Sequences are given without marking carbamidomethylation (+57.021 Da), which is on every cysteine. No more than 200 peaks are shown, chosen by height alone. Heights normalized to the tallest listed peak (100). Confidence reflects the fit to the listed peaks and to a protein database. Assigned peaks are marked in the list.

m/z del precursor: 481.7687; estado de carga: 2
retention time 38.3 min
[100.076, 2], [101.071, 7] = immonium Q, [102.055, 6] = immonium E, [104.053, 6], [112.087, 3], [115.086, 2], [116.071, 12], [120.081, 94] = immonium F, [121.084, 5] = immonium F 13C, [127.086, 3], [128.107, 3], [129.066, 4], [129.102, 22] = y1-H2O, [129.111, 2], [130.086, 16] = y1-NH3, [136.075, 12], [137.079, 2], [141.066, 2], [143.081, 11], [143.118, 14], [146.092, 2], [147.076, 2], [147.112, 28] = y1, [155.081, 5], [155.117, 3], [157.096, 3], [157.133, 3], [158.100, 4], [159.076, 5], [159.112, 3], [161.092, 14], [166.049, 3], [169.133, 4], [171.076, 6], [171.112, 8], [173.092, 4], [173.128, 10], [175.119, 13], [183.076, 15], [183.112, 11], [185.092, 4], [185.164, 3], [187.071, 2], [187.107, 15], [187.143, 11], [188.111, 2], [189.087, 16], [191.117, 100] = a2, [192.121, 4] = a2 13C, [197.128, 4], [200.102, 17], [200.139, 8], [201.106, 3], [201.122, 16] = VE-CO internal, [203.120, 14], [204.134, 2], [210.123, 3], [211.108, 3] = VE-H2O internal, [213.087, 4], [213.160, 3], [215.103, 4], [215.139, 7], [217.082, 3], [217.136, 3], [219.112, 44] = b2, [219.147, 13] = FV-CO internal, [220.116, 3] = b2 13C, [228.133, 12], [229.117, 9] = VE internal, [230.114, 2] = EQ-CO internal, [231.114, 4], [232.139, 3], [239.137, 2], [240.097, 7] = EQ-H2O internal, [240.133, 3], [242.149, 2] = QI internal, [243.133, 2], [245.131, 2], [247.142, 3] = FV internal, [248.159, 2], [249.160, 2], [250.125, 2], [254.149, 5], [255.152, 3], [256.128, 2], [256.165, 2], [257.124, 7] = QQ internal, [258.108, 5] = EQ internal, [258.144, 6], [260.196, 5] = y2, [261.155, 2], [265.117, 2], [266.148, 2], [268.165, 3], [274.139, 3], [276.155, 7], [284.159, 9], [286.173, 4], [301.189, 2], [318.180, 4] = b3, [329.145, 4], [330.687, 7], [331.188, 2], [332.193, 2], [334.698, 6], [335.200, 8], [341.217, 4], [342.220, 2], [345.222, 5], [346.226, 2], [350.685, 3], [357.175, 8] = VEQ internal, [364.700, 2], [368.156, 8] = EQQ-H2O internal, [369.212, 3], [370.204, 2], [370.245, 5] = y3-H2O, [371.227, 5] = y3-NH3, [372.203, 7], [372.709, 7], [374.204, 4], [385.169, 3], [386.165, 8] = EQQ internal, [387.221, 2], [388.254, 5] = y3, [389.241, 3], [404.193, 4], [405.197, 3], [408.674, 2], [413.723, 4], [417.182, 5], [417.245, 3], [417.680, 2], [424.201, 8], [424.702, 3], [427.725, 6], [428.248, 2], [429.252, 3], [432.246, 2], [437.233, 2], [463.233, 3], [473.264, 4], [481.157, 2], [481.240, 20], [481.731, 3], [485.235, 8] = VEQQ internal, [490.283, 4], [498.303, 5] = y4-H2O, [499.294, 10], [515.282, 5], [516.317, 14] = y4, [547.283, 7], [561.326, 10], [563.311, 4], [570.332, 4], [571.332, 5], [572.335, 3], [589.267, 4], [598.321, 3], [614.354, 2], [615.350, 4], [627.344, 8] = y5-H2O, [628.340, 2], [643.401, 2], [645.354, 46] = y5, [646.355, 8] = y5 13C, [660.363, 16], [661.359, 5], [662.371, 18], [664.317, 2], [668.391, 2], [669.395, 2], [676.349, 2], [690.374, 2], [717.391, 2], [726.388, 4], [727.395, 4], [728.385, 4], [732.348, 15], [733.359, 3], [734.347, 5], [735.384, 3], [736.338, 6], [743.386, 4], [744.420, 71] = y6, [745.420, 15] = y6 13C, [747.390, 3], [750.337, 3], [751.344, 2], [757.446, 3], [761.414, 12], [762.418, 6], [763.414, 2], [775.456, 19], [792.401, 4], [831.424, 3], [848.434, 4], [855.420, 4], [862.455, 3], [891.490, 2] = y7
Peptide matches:
- AFVEQQIK: 0.99
Chemical formula: C44H71N11O13
Calculated monoisotopic mass: 961.5233 Da
Error: -0.5 ppm
Matched intensity: 43%
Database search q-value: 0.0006
Apparently also in the isolation window: STLTATIEK/2 at m/z 482.27, with b2 = 189.09 | y2 = 276.16 | y3 = 389.24 | y4 = 490.28 | y5 = 561.33 | y6 = 662.37 | y7 = 775.46

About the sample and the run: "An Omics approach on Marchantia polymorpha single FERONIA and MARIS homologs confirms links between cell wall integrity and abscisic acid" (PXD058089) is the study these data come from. Species sampled: Marchantia polymorpha. Sample details: run type: fraction series; material: thallus with rhizoids; pooled conditions: Tak-1, Tak-2, Mpfer-1, Mpmri-1; extract: strong cation exchange fractionation; fraction: SCX fraction 5. Proteolysis: trypsin. Spectra were acquired by HCD fragmentation; the instrument was Q Exactive Plus.